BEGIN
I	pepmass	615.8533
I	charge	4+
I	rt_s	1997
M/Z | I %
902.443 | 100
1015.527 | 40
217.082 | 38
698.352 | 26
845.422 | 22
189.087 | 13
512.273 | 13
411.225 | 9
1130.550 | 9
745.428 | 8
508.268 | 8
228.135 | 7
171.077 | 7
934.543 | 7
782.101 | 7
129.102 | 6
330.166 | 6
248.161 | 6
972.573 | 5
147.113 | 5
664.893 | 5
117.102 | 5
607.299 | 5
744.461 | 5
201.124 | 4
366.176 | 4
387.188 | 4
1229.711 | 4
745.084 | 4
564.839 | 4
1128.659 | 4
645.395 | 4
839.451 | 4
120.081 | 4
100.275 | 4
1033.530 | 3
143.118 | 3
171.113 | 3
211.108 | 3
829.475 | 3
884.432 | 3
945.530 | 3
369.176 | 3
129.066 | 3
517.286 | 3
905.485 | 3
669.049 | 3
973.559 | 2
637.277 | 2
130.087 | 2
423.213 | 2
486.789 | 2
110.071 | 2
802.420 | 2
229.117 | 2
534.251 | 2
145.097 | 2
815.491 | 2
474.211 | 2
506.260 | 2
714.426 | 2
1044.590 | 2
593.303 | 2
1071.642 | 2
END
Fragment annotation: 147.113 y1 | 645.395 y5 | 744.461 y6 | 972.573 y8 | 486.789 y8^2+ | 1071.642 y9 | 1128.659 y10 | 564.839 y10^2+ | 1229.711 y11 | 664.893 y12^2+ | 714.426 y13^2+ | 829.475 y15^2+ | 934.543 y17^2+ | 669.049 y18^3+ | 745.084 y20^3+ | 228.135 b2 | 593.303 b5 | 1033.530 b9 | 802.420 b15^2+ | 129.102 y1-18 | 130.087 y1-17 | 211.108 b2-17 | 1015.527 b9-18 | 508.268 b9-18^2+ | 366.176 internal VEH | 110.071 immonium H
Ranking:
- VQVEHPITEVVTGVDIVKEQIK, probability 0.99
PTMs: none; Calculated mass: 2459.3635 Da; Precursor error: +8.3 ppm; Explained intensity: 29%; Bonds covered: 14 of 21; From protein: Pyruvate carboxylase subunit A (pycA, Q6M0D0); Taxon: Methanococcus maripaludis; Observed mass: 2459.384 Da; Residues whose order the peaks leave open: V1-Q2, V3-E4, P6-I7, T8-E9, K18-I21
Probable co-eluting peptide: TDIGFWTYTK, charge 2, m/z 616.30; its peaks: 217.082 b2 | 248.161 y2 | 330.166 b3 | 387.188 b4 | 411.225 y3 | 512.273 y4 | 698.352 y5 | 845.422 y6 | 902.443 y7 | 1130.550 y9

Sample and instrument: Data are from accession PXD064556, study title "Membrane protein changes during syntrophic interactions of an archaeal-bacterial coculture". The study's record names Nitratidesulfovibrio vulgaris str. Hildenborough and Methanococcus maripaludis S2. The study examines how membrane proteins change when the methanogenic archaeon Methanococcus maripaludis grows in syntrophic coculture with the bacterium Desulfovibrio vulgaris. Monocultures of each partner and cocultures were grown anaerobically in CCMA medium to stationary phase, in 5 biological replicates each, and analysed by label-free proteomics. Sample details: treatment: monoculture; material: whole cells; medium: CCMA medium, anaerobic, 37 °C; time: stationary phase. Digest: trypsin. The measurements used Orbitrap Exploris 480 as the mass spectrometer and HCD for fragmentation.